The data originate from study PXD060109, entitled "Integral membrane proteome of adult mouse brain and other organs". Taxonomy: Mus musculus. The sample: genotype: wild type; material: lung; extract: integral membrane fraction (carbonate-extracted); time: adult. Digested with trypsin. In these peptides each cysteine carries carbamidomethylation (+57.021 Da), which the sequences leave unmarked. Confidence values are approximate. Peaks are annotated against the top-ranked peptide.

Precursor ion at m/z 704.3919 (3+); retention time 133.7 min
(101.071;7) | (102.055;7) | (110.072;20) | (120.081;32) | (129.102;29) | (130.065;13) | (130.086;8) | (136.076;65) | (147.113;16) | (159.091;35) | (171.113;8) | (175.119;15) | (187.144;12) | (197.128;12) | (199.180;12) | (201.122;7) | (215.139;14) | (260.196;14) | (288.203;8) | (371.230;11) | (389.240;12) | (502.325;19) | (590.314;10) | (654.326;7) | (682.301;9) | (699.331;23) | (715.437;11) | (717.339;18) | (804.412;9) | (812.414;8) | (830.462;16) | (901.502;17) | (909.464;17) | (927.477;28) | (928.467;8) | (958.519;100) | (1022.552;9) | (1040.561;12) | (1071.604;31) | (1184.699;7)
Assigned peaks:
mz,ion
102.06,immonium E
129.10,y1-H2O
130.09,y1-NH3
147.11,y1
171.11,int IG
187.14,a2
197.13,b2-H2O
215.14,b2
260.20,y2
371.23,y3-H2O
389.24,y3
502.33,y4
699.33,b8-H2O
715.44,y6
717.34,b8
830.46,y7
901.50,y8
909.46,b10-H2O
927.48,b10
958.52,y9
1022.55,b11-H2O
1040.56,b11
1071.60,y10
1184.70,y11
Possible sequences:
1. LTATAGDSPLLIGADNVLELK	very high, 99%
Modifications: none
Error: +0.8 ppm
Intensity explained: 63%
Backbone bonds with an ion: 12 of 20
Precursor neutral mass: 2110.154 Da
Stretches of unproven order: L1-T2, A3-S8, P9-L10, N16-V17